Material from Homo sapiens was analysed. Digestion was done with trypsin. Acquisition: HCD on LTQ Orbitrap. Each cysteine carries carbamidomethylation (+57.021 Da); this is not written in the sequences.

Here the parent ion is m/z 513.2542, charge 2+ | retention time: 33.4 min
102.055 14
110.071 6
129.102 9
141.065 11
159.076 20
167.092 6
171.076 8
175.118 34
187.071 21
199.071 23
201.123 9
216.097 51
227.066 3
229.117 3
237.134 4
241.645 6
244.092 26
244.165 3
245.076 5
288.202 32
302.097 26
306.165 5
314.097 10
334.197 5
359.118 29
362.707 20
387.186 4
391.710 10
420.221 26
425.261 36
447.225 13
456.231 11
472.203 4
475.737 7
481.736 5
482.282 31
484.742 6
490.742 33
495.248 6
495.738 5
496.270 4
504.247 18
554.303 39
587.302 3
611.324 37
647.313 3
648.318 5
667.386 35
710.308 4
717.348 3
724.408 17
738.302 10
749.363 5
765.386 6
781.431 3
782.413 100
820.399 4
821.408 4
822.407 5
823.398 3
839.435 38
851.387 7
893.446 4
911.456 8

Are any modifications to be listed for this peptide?
None to report.

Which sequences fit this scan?
* VEENEHLR	95%

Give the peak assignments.
m/z 175.12: y1
m/z 288.20: y2
m/z 425.26: y3
m/z 554.30: y4
m/z 229.12: b2
m/z 472.20: b4
m/z 738.30: b6
m/z 851.39: b7
m/z 201.12: a2
m/z 710.31: a6
m/z 823.40: a7
m/z 504.25: p-H2O++
m/z 102.06: immonium E
m/z 110.07: immonium H

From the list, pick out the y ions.
y1, y2, y3 and y4.

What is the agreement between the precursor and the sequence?
Calculation gives m/z 513.2542, hence an error of +0.1 ppm.